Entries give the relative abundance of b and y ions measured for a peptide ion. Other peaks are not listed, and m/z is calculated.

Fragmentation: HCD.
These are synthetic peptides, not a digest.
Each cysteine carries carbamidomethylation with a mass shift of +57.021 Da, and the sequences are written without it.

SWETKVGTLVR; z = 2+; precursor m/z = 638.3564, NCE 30
- 175.119,15 = y_1+
- 274.119,82 = b_2+
- 274.187,4 = y_2+
- 386.756,6 = y_7++
- 387.271,4 = y_3+
- 403.161,30 = b_3+
- 437.279,19 = y_8++
- 488.319,7 = y_4+
- 501.801,29 = y_9++
- 504.209,17 = b_4+
- 545.341,82 = y_5+
- 594.840,21 = y_10++
- 632.304,7 = b_5+
- 644.409,100 = y_6+
- 731.372,20 = b_6+
- 772.504,43 = y_7+
- 788.394,2 = b_7+
- 873.552,73 = y_8+
- 889.441,1 = b_8+
- 1002.594,66 = y_9+
- 1101.594,3 = b_10+

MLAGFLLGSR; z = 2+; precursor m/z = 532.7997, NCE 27
- 175.119,1 = y_1+
- 245.132,34 = b_2+
- 262.151,1 = y_2+
- 316.169,9 = b_3+
- 319.172,10 = y_3+
- 346.708,1 = y_6++
- 373.190,3 = b_4+
- 410.737,1 = y_8++
- 432.257,12 = y_4+
- 467.279,3 = y_9++
- 520.259,3 = b_5+
- 545.341,14 = y_5+
- 633.343,2 = b_6+
- 692.409,8 = y_6+
- 746.427,1 = b_7+
- 749.430,33 = y_7+
- 803.448,1 = b_8+
- 820.468,100 = y_8+
- 933.552,12 = y_9+

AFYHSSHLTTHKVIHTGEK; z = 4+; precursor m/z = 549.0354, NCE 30
- 147.113,33 = y_1+
- 219.113,33 = b_2+
- 286.145,7 = y_5++
- 333.177,9 = y_3+
- 415.683,22 = b_7++
- 434.225,24 = y_4+
- 456.269,8 = y_8++
- 470.902,26 = b_12+++
- 558.969,8 = y_15+++
- 571.283,27 = y_5+
- 575.322,7 = y_10++
- 604.655,80 = y_16+++
- 625.846,48 = y_11++
- 659.010,100 = y_17+++
- 682.388,21 = y_12++
- 684.367,26 = y_6+
- 693.299,11 = b_6+
- 708.032,31 = y_18+++
- 783.436,29 = y_7+
- 837.950,39 = y_15++
- 911.531,10 = y_8+

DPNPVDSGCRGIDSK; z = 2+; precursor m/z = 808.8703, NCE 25
- 147.113,1 = y_1+
- 213.087,1 = b_2+
- 234.145,13 = y_2+
- 327.130,2 = b_3+
- 349.172,2 = y_3+
- 424.183,1 = b_4+
- 519.277,1 = y_5+
- 523.251,3 = b_5+
- 547.748,1 = y_10++
- 634.788,1 = b_12++
- 638.278,5 = b_6+
- 645.809,16 = y_12++
- 692.302,2 = b_13++
- 702.830,10 = y_13++
- 725.310,1 = b_7+
- 735.818,1 = b_14++
- 751.357,100 = y_14++
- 835.409,1 = y_7+
- 892.431,1 = y_8+
- 979.463,8 = y_9+
- 1094.490,4 = y_10+
- 1098.463,1 = b_10+
- 1193.558,1 = y_11+
- 1268.569,4 = b_12+
- 1290.611,9 = y_12+
- 1383.596,9 = b_13+
- 1404.654,1 = y_13+
- 1470.628,1 = b_14+

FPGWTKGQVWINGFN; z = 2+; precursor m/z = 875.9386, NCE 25
- 133.061,43 = y_1+
- 280.129,41 = y_2+
- 451.194,60 = y_4+
- 564.278,37 = y_5+
- 594.303,35 = b_10++
- 707.867,40 = b_12++
- 736.378,39 = b_13++
- 750.357,38 = y_6+
- 753.878,42 = y_13++
- 809.912,84 = b_14++
- 1001.520,79 = b_9+
- 1187.600,54 = b_10+
- 1300.684,100 = b_11+

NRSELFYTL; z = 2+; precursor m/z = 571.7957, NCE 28
- 132.102,15 = y_1+
- 233.150,60 = y_2+
- 271.151,2 = b_2+
- 374.193,4 = b_6++
- 396.213,6 = y_3+
- 455.725,4 = b_7++
- 487.226,9 = b_4+
- 506.248,13 = b_8++
- 600.310,32 = b_5+
- 747.378,100 = b_6+
- 910.442,93 = b_7+
- 1011.489,22 = b_8+

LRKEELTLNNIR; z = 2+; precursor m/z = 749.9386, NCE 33
- 175.119,100 = y_1+
- 270.192,45 = b_2+
- 288.203,15 = y_2+
- 398.287,16 = b_3+
- 402.246,6 = y_3+
- 492.298,5 = b_8++
- 516.289,12 = y_4+
- 527.330,24 = b_4+
- 549.319,8 = b_9++
- 606.341,24 = b_10++
- 615.346,30 = y_10++
- 629.373,15 = y_5+
- 656.373,32 = b_5+
- 662.883,7 = b_11++
- 693.397,16 = y_11++
- 730.421,35 = y_6+
- 769.457,15 = b_6+
- 843.505,57 = y_7+
- 870.504,7 = b_7+
- 972.547,59 = y_8+
- 983.588,10 = b_8+
- 1097.631,12 = b_9+
- 1101.590,39 = y_9+
- 1211.674,27 = b_10+
- 1229.685,61 = y_10+
- 1324.758,15 = b_11+

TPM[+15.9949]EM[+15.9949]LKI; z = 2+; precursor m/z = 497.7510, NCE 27
- 132.102,8 = y_1+
- 199.108,8 = b_2+
- 260.197,9 = y_2+
- 373.281,2 = y_3+
- 398.701,11 = y_6++
- 432.204,9 = b_7++
- 447.227,100 = y_7++
- 475.186,2 = b_4+
- 520.316,3 = y_4+
- 622.221,8 = b_5+
- 649.359,7 = y_5+
- 735.305,21 = b_6+
- 796.394,17 = y_6+
- 863.400,4 = b_7+
- 893.447,7 = y_7+

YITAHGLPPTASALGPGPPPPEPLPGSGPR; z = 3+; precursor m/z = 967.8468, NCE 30
- 175.119,2 = y_1+
- 272.172,3 = y_2+
- 277.155,2 = b_2+
- 329.193,2 = y_3+
- 378.202,1 = b_3+
- 390.722,1 = y_8++
- 427.232,2 = b_8++
- 503.769,3 = y_10++
- 526.282,2 = b_10++
- 552.296,41 = y_11++
- 561.801,4 = b_11++
- 570.299,15 = y_6+
- 586.298,3 = b_5+
- 600.822,32 = y_12++
- 605.317,7 = b_12++
- 640.835,9 = b_13++
- 643.320,11 = b_6+
- 649.349,100 = y_13++
- 677.859,7 = y_14++
- 697.377,2 = b_14++
- 725.888,7 = b_15++
- 726.386,31 = y_15++
- 754.896,25 = y_16++
- 756.404,46 = b_7+
- 774.414,2 = b_16++
- 780.436,19 = y_8+
- 802.925,4 = b_17++
- 811.438,3 = y_17++
- 851.452,2 = b_18++
- 853.457,5 = b_8+
- 899.978,2 = b_19++
- 1006.532,15 = y_10+
- 1051.557,2 = b_10+
- 1073.568,8 = y_23++
- 1103.584,35 = y_11+
- 1122.594,4 = b_11+
- 1200.637,45 = y_12+
- 1209.626,3 = b_12+
- 1262.669,3 = y_27++
- 1280.663,10 = b_13+
- 1297.690,32 = y_13+
- 1354.711,9 = y_14+
- 1393.747,12 = b_14+
- 1450.769,20 = b_15+
- 1451.764,22 = y_15+
- 1508.786,12 = y_16+
- 1604.843,11 = b_17+
- 1701.896,1 = b_18+

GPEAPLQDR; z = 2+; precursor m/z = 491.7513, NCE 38
- 155.081,49 = b_2+
- 175.119,28 = y_1+
- 266.148,1 = y_4++
- 284.124,34 = b_3+
- 290.146,3 = y_2+
- 314.674,7 = y_5++
- 355.161,6 = b_4+
- 418.204,8 = y_3+
- 463.241,2 = y_8++
- 531.289,9 = y_4+
- 565.298,1 = b_6+
- 628.341,100 = y_5+
- 699.378,34 = y_6+
- 828.421,21 = y_7+

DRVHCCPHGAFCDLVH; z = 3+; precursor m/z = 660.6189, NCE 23
- 156.077,100 = y_1+
- 255.145,12 = y_2+
- 368.229,6 = y_3+
- 414.666,4 = b_6++
- 508.263,3 = b_4+
- 531.721,12 = b_8++
- 560.232,9 = b_9++
- 576.766,6 = y_10++
- 595.751,9 = b_10++
- 669.285,6 = b_11++
- 790.355,2 = y_6+
- 806.814,48 = b_13++
- 828.324,5 = b_6+
- 854.861,3 = y_14++
- 863.356,52 = b_14++
- 912.890,82 = b_15++
- 918.414,10 = y_8+
- 1055.473,2 = y_9+
- 1152.526,2 = y_10+

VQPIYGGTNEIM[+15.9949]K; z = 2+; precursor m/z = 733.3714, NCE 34
- 147.113,5 = y_1+
- 228.134,73 = b_2+
- 294.148,24 = y_2+
- 325.187,5 = b_3+
- 407.232,11 = y_3+
- 536.275,3 = y_4+
- 619.808,17 = y_11++
- 650.318,9 = y_5+
- 808.387,14 = y_7+
- 865.408,45 = y_8+
- 1028.472,100 = y_9+
- 1141.556,13 = y_10+
- 1238.609,49 = y_11+

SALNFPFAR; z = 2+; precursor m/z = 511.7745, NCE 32
- 159.076,24 = b_2+
- 175.119,13 = y_1+
- 245.642,5 = y_4++
- 246.156,3 = y_2+
- 272.160,10 = b_3+
- 319.176,2 = y_5++
- 386.203,4 = b_4+
- 393.224,7 = y_3+
- 490.277,100 = y_4+
- 533.272,3 = b_5+
- 637.346,51 = y_5+
- 751.389,79 = y_6+
- 864.473,29 = y_7+